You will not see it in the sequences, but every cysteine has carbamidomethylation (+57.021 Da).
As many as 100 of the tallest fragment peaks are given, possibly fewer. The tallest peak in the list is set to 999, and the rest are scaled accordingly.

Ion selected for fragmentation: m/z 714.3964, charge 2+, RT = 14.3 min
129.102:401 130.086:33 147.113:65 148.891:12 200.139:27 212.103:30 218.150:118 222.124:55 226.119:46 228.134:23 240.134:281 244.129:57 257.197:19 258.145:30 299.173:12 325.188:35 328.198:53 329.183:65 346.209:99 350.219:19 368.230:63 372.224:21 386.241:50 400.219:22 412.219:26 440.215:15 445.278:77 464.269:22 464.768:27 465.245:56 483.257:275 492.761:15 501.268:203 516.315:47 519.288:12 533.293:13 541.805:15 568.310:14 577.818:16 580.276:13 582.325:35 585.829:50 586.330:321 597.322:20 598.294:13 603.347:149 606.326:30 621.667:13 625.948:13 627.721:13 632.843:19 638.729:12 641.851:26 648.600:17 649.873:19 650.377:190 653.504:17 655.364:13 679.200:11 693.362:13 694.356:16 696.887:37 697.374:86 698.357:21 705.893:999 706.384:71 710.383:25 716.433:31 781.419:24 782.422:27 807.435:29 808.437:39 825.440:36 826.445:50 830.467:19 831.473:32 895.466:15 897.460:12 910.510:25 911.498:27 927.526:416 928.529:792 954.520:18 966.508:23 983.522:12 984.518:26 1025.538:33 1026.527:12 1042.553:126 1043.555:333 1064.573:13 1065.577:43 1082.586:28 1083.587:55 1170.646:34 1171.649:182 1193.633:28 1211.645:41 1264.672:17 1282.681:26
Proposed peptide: EKKDPNISAVQAK
Match probability: 99%
Alternative assignments: none in contention
Modified residues: none; Chemical formula: C61H106N18O21; Monoisotopic mass: 1426.7780 Da; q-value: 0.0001; From protein: Uncharacterized protein (KIW84_073092, A0A9D4ZWU9); Species: Pisum sativum
Annotated peaks:
927.526 → y9
129.102 → y1-H2O
240.134 → b2-H2O
483.257 → b4-H2O
501.268 → b4
603.347 → y6
1042.553 → y10
218.150 → y2
346.209 → y3
445.278 → y4
147.113 → y1
329.183 → y3-NH3
368.230 → b3-H2O
244.129 → int. KD
328.198 → y3-H2O
585.829 → y11++
386.241 → b3
516.315 → y5
825.440 → b7
582.325 → int. PNISAV
325.188 → int. PNI
1170.646 → y11
130.086 → y1-NH3
716.433 → y7
258.145 → b2
212.103 → int. PN
807.435 → b7-H2O
1082.586 → b10
200.139 → y2-H2O
412.219 → int. PNIS
228.134 → int. NI
464.269 → y9++
372.224 → int. KKD
257.197 → int. KK
649.873 → y12++
830.467 → y8
694.356 → b6-H2O
440.215 → int. DPNI
1064.573 → b10-H2O
299.173 → int. AVQ
983.522 → b9

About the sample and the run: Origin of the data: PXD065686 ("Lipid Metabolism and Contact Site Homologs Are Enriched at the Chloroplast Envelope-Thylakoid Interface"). The sample material stems from Lathyrus oleraceus. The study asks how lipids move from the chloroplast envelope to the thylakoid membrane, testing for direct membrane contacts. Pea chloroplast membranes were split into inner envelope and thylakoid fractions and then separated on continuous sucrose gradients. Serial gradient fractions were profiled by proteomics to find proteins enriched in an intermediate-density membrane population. Recorded for this sample: material: chloroplast membrane fraction; extract: sucrose gradient membrane fraction, in-gel tryptic digest. Proteins were proteolysed with trypsin. What were the spectra measured on? Orbitrap Eclipse.